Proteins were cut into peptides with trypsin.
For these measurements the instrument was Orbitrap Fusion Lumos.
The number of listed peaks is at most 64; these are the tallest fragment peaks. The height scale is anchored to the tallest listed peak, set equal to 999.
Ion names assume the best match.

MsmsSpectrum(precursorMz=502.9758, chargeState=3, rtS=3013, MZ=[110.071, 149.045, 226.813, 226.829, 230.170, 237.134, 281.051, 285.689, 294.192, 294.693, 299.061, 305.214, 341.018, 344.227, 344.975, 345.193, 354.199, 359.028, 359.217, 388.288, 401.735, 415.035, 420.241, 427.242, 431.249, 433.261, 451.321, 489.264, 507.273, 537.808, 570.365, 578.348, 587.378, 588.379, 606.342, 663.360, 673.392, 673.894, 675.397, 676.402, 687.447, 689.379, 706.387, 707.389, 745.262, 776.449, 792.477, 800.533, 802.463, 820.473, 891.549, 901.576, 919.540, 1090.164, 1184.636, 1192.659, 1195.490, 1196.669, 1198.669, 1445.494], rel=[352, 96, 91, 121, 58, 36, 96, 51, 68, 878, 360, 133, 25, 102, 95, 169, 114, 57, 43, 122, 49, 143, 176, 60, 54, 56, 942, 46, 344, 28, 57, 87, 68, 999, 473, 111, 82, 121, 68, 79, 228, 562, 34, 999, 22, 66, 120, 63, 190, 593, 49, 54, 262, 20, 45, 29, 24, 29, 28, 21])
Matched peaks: {"imm H": 110.071, "int(VH)": 237.134, "y2++": 294.693, "whole tag": 305.214, "y3++": 344.227, "b1": 420.241, "y1": 451.321, "b2-H2O": 489.264, "b2": 507.273, "y2-H2O": 570.365, "a3": 578.348, "y2": 588.379, "b3": 606.342, "y3": 687.447, "b4-H2O": 689.379, "b4": 707.389, "a5": 792.477, "y4": 800.533, "b5-H2O": 802.463, "b5": 820.473, "a6": 891.549, "y5": 901.576, "b6": 919.540}
Best hit: [+304.2071]-DSVTLVHK[+304.2071]
Confidence: high
Formula: C55[13C]14H117N13[15N]4O19
Precursor error: -0.5 ppm
Matched intensity: 73%
Bonds covered: 7 of 7
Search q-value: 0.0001
Residues whose order the peaks leave open: none